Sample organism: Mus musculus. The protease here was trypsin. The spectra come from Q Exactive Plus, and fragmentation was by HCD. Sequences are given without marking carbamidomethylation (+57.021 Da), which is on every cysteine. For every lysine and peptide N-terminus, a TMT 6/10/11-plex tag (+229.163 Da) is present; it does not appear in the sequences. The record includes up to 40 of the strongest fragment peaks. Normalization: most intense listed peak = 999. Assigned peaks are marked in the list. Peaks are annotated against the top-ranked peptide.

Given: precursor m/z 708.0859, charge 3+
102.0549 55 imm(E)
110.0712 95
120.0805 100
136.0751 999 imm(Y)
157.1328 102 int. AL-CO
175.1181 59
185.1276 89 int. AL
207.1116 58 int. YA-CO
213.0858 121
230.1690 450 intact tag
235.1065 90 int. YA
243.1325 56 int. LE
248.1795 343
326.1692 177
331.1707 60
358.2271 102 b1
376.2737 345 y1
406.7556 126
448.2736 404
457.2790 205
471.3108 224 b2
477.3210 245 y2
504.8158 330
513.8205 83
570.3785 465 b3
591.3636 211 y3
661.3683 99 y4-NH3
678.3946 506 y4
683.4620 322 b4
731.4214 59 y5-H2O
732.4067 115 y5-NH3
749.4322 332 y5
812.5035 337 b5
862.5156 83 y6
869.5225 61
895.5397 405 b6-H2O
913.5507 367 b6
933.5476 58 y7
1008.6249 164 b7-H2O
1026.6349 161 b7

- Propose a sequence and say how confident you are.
  QLVLETLYALASNTK
Assignment confidence: 99%

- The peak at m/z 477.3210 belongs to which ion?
  At m/z 477.3210 the ion is y2, which denotes the last 2 residues (TK), charge 1+.

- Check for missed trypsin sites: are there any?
  No site was missed.

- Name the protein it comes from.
  DnaJ heat shock protein family (Hsp40) member C13 (Dnajc13, D4AFX7), residues 1836 to 1850.